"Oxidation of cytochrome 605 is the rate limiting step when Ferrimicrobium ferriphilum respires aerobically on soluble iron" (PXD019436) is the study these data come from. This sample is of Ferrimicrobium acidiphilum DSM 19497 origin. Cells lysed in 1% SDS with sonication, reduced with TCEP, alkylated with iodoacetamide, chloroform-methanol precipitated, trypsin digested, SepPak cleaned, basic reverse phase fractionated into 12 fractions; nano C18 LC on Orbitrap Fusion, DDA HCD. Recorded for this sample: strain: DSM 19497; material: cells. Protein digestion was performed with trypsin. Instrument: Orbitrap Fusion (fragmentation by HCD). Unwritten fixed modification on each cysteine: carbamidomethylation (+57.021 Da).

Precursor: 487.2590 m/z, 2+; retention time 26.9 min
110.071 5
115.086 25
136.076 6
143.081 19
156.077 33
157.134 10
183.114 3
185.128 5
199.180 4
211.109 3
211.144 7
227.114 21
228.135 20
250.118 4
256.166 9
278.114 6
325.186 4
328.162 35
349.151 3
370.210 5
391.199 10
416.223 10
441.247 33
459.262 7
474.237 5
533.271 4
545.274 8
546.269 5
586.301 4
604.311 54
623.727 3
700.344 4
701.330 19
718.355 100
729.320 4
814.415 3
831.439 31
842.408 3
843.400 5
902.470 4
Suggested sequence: AAINYLTAH
Assignment confidence: 99%
Could also be: nothing close
Modifications: none; Chemical formula: C44H68N12O13; Calculated monoisotopic mass: 972.5029 Da; Precursor error: +0.6 ppm; Explained intensity: 88%; Species: Ferrimicrobium acidiphilum; Neutral mass: 972.503 Da; Termini: one end was not made by the enzyme; Order not fixed by the main ion series: none
Peak labels:
ion	m/z
y6	718.355
y5	604.311
y3	328.162
y1	156.077
y4	441.247
y7	831.439
a2	115.086
y2	227.114
internal IN	228.135
b2	143.081
y6-NH3	701.330
internal INY	391.199
y7++	416.223
internal AI-CO	157.134
b3	256.166
imm(Y)	136.076
internal NY	278.114
b4	370.210
internal AI	185.128
imm(H)	110.071
y6-H2O	700.344
y8	902.470
y5-H2O	586.301
b5	533.271
internal NY-CO	250.118
y7-NH3	814.415